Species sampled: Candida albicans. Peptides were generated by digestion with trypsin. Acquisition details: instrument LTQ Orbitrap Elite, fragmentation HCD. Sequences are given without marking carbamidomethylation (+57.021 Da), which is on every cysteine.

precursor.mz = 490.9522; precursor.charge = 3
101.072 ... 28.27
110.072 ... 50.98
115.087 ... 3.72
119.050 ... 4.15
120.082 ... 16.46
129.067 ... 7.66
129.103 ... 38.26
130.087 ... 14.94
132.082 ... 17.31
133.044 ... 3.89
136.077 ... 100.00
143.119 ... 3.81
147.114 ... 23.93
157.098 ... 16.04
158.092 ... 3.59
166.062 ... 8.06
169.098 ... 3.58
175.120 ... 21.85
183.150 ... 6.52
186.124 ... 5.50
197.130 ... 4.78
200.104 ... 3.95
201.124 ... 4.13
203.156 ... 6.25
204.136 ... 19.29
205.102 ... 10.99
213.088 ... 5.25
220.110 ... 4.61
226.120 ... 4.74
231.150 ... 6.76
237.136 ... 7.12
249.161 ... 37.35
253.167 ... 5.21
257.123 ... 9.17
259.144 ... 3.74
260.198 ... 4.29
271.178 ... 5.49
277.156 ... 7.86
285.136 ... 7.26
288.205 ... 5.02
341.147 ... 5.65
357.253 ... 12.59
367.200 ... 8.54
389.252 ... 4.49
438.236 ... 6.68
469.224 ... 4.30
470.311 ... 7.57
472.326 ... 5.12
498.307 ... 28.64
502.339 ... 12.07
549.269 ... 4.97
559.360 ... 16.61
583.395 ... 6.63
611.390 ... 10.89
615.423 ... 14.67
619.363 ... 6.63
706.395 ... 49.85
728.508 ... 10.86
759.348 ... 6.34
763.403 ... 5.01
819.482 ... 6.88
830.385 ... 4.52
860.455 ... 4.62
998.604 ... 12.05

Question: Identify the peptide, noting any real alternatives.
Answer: IRVELPDQYPIK (0.99)

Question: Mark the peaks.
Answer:
| m/z | ion |
|---|---|
| 101.072 | imm Q |
| 129.103 | y1-H2O |
| 130.087 | y1-NH3 |
| 136.077 | imm Y |
| 147.114 | y1 |
| 253.167 | b2-NH3 |
| 260.198 | y2 |
| 341.147 | int. PDQ |
| 357.253 | y3 |
| 470.311 | a4 |
| 498.307 | b4 |
| 583.395 | a5 |
| 611.390 | b5 |
| 763.403 | y6 |
| 860.455 | y7 |

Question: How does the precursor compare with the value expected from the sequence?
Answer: Calculated m/z: 490.9487; error: +7.2 ppm.